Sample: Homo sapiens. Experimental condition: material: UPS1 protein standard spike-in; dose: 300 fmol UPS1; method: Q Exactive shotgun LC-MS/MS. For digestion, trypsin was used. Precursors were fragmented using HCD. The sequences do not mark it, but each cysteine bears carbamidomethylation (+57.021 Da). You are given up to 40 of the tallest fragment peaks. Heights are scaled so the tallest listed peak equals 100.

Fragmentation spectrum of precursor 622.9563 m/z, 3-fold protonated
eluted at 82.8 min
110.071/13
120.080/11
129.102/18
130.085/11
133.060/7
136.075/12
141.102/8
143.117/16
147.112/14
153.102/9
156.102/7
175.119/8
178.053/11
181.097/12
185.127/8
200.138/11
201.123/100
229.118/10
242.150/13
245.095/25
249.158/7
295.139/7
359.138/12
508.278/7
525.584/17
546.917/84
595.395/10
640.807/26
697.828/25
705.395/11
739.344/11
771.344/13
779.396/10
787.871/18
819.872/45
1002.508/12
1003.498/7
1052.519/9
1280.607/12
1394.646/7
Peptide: DIPM[Oxidation]NPMCIYRSPEK
Confidence in the match: 99%
Could also be: none
Chemical formula: C79H127N21O25S3
Calculated mass: 1865.8474 Da
Error: -0.2 ppm
Share of listed intensity explained: 68%
From protein: Antithrombin-III (SERPINC1, P01008)
Position in protein: 46-60
Organism: Homo sapiens
Neutral mass: 1865.847 Da
Order not shown by the fragments: D1-I2, P6-M7, C8-I9, Y10-E14
Peaks accounted for:
147.112: y1+
779.396: y6+
1052.519: y8+
1280.607: y10+
640.807: y10++
1394.646: y11+
697.828: y11++
771.344: y12++
819.872: y13++
546.917: y13+++
229.118: b2+
129.102: y1-H2O+
130.085: y1-NH3+
739.344: y12-CH4SO++
787.871: y13-CH4SO++
201.123: a2+
245.095: int PM[Oxidation]
359.138: int PM[Oxidation]N
136.075: Imm-Y